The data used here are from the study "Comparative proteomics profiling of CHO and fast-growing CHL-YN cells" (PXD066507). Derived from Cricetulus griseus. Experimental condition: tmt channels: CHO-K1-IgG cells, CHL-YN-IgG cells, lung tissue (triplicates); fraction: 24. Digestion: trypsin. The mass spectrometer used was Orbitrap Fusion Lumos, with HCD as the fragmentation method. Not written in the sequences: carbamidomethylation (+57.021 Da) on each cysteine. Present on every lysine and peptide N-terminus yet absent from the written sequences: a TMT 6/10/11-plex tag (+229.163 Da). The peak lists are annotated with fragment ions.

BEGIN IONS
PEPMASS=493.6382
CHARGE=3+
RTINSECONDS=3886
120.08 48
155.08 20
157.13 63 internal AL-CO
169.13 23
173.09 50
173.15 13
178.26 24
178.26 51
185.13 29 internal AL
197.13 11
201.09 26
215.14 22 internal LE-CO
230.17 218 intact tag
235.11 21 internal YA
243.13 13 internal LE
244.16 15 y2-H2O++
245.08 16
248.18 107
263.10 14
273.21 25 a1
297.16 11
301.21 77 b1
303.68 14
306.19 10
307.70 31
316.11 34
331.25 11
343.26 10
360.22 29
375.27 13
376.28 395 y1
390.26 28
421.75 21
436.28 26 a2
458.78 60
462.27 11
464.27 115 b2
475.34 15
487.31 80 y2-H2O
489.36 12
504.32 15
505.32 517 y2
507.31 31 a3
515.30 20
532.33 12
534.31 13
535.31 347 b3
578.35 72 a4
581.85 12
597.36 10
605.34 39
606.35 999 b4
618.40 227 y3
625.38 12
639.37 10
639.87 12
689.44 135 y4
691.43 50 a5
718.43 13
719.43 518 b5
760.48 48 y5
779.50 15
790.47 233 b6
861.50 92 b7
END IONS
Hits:
1) AYAALAALEK (prob. 99%)
Formula: C63[13C]8H117N13[15N]2O18
Order not fixed by the main ion series: none